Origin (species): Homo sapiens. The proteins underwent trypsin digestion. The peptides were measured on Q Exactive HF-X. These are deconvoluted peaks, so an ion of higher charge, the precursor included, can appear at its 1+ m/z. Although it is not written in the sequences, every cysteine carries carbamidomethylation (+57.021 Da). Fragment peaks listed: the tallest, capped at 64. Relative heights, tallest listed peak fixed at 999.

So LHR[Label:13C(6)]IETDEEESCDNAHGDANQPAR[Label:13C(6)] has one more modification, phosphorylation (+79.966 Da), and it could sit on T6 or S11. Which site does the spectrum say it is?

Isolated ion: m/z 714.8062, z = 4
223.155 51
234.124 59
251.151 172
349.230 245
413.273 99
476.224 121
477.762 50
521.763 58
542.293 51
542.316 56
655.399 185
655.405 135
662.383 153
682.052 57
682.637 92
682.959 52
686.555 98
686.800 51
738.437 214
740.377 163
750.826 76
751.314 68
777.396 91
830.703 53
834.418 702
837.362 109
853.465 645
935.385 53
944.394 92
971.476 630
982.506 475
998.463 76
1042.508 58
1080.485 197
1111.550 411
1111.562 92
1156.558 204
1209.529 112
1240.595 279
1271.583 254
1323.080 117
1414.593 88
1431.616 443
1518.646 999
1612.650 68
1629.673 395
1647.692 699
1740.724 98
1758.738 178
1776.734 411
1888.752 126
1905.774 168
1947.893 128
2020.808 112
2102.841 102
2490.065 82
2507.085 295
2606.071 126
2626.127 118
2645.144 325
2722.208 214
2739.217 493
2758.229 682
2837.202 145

The modification is assigned to T6: LHR[Label:13C(6)]IET[Phospho]DEEESCDNAHGDANQPAR[Label:13C(6)]. It is T6, and not S11, that fits y14 at 1518.646, y15 at 1647.692 and y16 at 1776.734.

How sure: secure, 99%
Fragment annotation: a2 at 223.155, b2 at 251.151, y3 at 349.230, b3 at 413.273, b7^2 at 476.224, y10^2 at 521.763, internal HR[Label:13C(6)]IE at 542.316, b5 at 655.399, b6-H3PO4 at 738.437, y14-H2O^2 at 750.826, y14-NH3^2 at 751.314, y7 at 777.396, y8 at 834.418, b7-H3PO4 at 853.465, y17-H2O^2 at 944.394, y9 at 971.476, b8-H3PO4 at 982.506, y10 at 1042.508, b8 at 1080.485, b9-H3PO4 at 1111.550, y11 at 1156.558, b9 at 1209.529, b10-H3PO4 at 1240.595, y12 at 1271.583, y23-H3PO4^2 at 1323.080, y13-NH3 at 1414.593, y13 at 1431.616, y14 at 1518.646, y15-H2O at 1629.673, y15 at 1647.692, y16-H2O at 1758.738, y16 at 1776.734, y17-NH3 at 1888.752, y17 at 1905.774, y18 at 2020.808, b22-H3PO4 at 2507.085, y22 at 2606.071, y23-H3PO4 at 2645.144